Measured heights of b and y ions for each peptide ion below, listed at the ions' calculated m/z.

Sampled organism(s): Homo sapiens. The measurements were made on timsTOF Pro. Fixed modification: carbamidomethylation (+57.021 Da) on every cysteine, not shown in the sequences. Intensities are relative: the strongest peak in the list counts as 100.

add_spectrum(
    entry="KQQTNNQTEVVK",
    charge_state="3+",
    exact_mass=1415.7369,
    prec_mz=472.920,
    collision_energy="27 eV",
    productMz=[246.18,345.25,385.22,474.29,575.34,600.31,703.40,714.35,817.44],
    intensity=[62,100,50,74,60,57,46,53,27],
    assignment=["y2","y3","b3","y4","y5","b5","y6","b6","y7"]
)

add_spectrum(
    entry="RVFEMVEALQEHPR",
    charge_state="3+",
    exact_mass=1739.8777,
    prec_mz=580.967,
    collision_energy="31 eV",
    productMz=[272.17,381.70,390.21,403.25,409.23,425.73,446.22,481.74,490.25,532.29,538.27,538.28,539.79,663.33,666.33,666.83,762.40,779.42,850.45,891.44,962.48,979.50,1075.56,1078.56,1203.62,1332.66],
    intensity=[38,46,59,35,28,39,42,21,56,72,53,70,43,100,80,29,73,48,56,35,43,27,24,24,23,29],
    assignment=["y2","b6^2","y6^2","b3","y3","y7^2","b7^2","b8^2","y8^2","b4","y4","b9^2","y9^2","b5","y5","b11^2","b6","y6","y7","b7","b8","y8","b9","y9","b10","b11"]
)

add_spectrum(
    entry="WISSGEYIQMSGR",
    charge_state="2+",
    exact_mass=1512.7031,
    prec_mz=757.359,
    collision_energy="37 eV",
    productMz=[319.17,474.23,578.27,691.36,854.42,983.46,1127.52,1214.55,1327.63],
    intensity=[96,76,100,43,65,98,49,79,55],
    assignment=["y3","b4","y5","y6","y7","y8","y10","y11","y12"]
)

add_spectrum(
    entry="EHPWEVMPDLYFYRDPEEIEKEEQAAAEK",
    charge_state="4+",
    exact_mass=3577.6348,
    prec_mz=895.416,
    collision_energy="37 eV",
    productMz=[267.11,418.23,489.27,617.33,746.37,778.35,800.89,858.40,875.41,1003.51,1224.05,1229.59,1234.56,1335.63,1515.21],
    intensity=[100,47,10,17,22,27,43,34,30,17,22,19,20,35,32],
    assignment=["b2","y4","y5","y6","y7","b6","y14^2","y15^2","y8","y9","b19^2","y20^2","b10","y22^2","y25^2"]
)

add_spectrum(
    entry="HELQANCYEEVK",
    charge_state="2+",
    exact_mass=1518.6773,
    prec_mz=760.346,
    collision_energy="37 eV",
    productMz=[246.18,267.11,375.22,380.19,504.27,508.25,579.29,667.33,693.33,827.36,853.36,941.40,1012.44,1016.43,1140.50,1145.47,1253.58,1274.51,1373.58,1382.63],
    intensity=[15,100,15,49,40,42,45,23,65,42,43,33,53,32,75,35,77,20,13,43],
    assignment=["y2","b2","y3","b3","y4","b4","b5","y5","b6","y6","b7","y7","y8","b8","y9","b9","y10","b10","b11","y11"]
)

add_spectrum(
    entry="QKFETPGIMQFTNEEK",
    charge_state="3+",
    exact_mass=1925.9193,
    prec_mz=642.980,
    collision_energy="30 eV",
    productMz=[276.16,394.70,404.23,405.20,448.21,451.24,513.73,516.76,519.24,533.27,580.79,620.29,634.32,647.31,654.33,697.83,767.36,788.39,895.42,899.94,901.48,1026.46,1032.52,1139.54,1160.58,1196.56,1394.66],
    intensity=[20,31,22,33,32,28,37,20,39,10,63,41,19,29,24,27,100,47,17,14,39,29,21,13,21,21,20],
    assignment=["y2","b7^2","b3","y3","y7^2","b8^2","y8^2","b9^2","y4","b4","b10^2","y5","b5","y11^2","b11^2","y12^2","y6","b7","y7","y15^2","b8","y8","b9","y9","b10","y10","y12"]
)

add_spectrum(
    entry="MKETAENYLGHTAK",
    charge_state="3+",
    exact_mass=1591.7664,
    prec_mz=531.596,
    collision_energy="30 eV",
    productMz=[456.26,513.28,626.36,789.43,804.36,967.42,1204.60],
    intensity=[100,47,66,50,95,17,43],
    assignment=["y4","y5","y6","y7","b7","b8","y11"]
)

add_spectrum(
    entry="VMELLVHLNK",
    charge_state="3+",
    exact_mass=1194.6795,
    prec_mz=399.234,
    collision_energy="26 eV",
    productMz=[374.24,418.77,511.30,586.33,610.37,723.45,836.54],
    intensity=[76,49,100,73,25,58,46],
    assignment=["y3","y7^2","y4","b5","y5","y6","y7"]
)

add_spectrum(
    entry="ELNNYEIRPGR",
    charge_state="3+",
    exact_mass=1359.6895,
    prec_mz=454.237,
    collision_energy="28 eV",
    productMz=[299.69,329.19,357.18,364.21,445.75,485.29,502.77,559.79,565.29,727.42,890.48],
    intensity=[57,38,59,68,87,64,75,100,51,58,36],
    assignment=["y5^2","y3","b3","y6^2","y7^2","y4","y8^2","y9^2","b9^2","y6","y7"]
)

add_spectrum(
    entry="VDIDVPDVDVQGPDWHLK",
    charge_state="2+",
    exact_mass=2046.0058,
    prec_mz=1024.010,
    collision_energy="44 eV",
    productMz=[397.26,443.21,542.28,583.34,639.33,698.36,754.36,795.41,852.44,853.43,968.46,980.49,1067.53,1079.56,1194.59,1195.58,1293.66,1505.74],
    intensity=[21,100,38,25,21,23,16,26,24,9,13,12,11,10,11,24,23,14],
    assignment=["y3","b4","b5","y4","b6","y5","b7","y6","y7","b8","b9","y8","b10","y9","y10","b11","y11","y13"]
)

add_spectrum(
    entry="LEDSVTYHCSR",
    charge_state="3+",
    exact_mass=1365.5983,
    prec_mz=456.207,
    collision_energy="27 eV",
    productMz=[262.15,280.12,412.18,422.18,505.23,559.24,562.74,627.26,722.30,823.35,922.42,1009.45,1124.48],
    intensity=[17,22,19,23,32,100,28,14,60,36,29,36,13],
    assignment=["y2","y4^2","y6^2","y3","y8^2","y4","y9^2","y10^2","y5","y6","y7","y8","y9"]
)

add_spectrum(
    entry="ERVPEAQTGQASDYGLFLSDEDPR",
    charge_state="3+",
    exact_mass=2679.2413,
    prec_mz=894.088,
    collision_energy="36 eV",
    productMz=[611.31,631.27,718.30,795.36,831.38,851.91,978.45,1035.47,1096.54,1148.56,1702.80],
    intensity=[83,54,32,65,100,55,32,40,33,44,37],
    assignment=["b5","y5","y6","b15^2","y7","b16^2","y8","y19^2","b10","y10","b16"]
)

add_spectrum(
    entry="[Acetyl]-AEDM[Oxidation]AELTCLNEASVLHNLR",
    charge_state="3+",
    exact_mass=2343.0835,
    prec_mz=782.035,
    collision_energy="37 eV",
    productMz=[402.25,539.30,652.39,751.46,763.89,838.49,884.95,909.53,920.47,1085.49,1265.70,1306.53],
    intensity=[86,15,51,96,100,69,96,40,79,83,90,86],
    assignment=["y3","y4","y5","y6","y13^2","y7","y15^2","y8","y16^2","b19^2","y11","b11"]
)